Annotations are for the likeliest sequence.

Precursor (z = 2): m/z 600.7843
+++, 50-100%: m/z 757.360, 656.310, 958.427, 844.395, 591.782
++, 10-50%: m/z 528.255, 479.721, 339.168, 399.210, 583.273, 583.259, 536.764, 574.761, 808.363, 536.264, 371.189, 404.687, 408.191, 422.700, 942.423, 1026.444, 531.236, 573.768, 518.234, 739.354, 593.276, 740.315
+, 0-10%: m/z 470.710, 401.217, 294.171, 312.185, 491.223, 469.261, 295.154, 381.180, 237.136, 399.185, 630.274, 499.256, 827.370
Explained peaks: 757.360: y6, 656.310: y5, 958.427: y8, 844.395: y7, 591.782: precursor-H2O²⁺, 528.255: y4, 479.721: y8²⁺, 339.168: b3-H2O, 399.210: y3, 536.764: y9²⁺ M+1, 536.264: y9²⁺, 422.700: y7²⁺, 1026.444: b9, 739.354: y6-H2O, 470.710: y8-H2O²⁺, 295.154: y2-NH3, 827.370: y7-NH3
Rank 1: ELNSTQESHR (99%)
Elemental formula: C47H77N17O20
Backbone bonds with an ion: 8 of 9
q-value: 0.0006
Order not shown by the fragments: S8-H9

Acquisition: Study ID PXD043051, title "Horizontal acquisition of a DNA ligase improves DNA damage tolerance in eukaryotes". Derived from Adineta vaga. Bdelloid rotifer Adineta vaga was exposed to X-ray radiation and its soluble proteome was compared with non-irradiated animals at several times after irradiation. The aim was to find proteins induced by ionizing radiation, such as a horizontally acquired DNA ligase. Recorded for this sample: material: whole animal soluble protein extract. The peptides result from digestion with trypsin. For these measurements the instrument was timsTOF Pro.